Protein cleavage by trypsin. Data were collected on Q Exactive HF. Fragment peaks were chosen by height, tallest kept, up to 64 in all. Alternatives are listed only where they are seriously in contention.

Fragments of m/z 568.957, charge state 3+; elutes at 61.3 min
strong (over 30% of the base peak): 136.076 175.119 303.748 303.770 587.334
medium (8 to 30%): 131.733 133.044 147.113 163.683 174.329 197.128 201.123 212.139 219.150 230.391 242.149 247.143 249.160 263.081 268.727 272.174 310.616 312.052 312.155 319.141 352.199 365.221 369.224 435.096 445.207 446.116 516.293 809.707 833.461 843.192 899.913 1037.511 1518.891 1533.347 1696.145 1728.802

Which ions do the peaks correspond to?
175.119 -> y1 +R, 272.174 -> y2 +P, 369.224 -> y3 +P, 516.293 -> y4 +F, 587.334 -> y5 +A, 833.461 -> y7 +FV, 197.128 -> b2 +PV, 365.221 -> b4 +AP, 352.199 -> y3-NH3, 445.207 -> int(PPSY), 133.044 -> immonium C(cam), 136.076 -> immonium Y

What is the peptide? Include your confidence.
#1 PVAPPSYC(+57.02)FVAFPPR, 99%